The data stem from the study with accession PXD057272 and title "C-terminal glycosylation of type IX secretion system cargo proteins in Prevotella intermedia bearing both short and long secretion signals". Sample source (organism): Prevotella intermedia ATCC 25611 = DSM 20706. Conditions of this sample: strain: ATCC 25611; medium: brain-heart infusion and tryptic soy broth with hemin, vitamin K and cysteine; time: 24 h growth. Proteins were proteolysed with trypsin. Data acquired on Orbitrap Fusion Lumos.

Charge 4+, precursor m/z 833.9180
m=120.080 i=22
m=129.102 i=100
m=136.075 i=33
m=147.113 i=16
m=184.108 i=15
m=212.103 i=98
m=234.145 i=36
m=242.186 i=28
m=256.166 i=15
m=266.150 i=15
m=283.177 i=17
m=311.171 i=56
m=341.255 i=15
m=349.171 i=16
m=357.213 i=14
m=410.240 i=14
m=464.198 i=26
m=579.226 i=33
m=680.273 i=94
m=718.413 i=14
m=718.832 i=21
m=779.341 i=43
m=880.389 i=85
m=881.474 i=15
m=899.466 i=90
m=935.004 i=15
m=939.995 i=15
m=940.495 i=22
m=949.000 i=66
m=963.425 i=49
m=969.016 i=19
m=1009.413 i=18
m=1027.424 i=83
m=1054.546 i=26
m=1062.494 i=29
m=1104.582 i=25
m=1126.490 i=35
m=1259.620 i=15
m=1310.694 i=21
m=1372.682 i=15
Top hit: IKVTFEYKSDVLGTTDVPNVVM[+15.9949]TVTDDDSK
Estimated confidence: very strong, 99%
Not ruled out: none in contention
PTMs: oxidation on M22; Elemental formula: C145H234N34O53S; Monoisotopic mass: 3331.6381 Da; Precursor error: +1.4 ppm; Cleavages seen: 18 of 29; Protein match: DUF4595 domain-containing protein (CTM50_11115, A0A2D3NDL1); Location: 76-105; Protein's organism: Prevotella intermedia; Measured neutral mass: 3331.643 Da
Fragment annotation:
- 129.102: y1-H2O
- 212.103: PN internal
- 680.273: y6
- 899.466: b16(2+)
- 880.389: y8
- 1027.424: y9
- 949.000: b17(2+)
- 311.171: VPN internal
- 963.425: y9-CH4SO
- 779.341: y7
- 234.145: y2
- 1126.490: y10
- 579.226: y5
- 136.075: Imm-Y
- 1062.494: y10-CH4SO
- 242.186: b2
- 464.198: y4
- 1054.546: b19(2+)
- 940.495: b17-NH3(2+)
- 120.080: Imm-F
- 718.832: y13(2+)
- 1310.694: b11
- 1009.413: y9-H2O
- 147.113: y1
- 349.171: y3
- 341.255: b3
- 881.474: b7
- 184.108: PN-CO internal
- 939.995: b17-H2O(2+)
- 410.240: VPNV internal
- 718.413: b6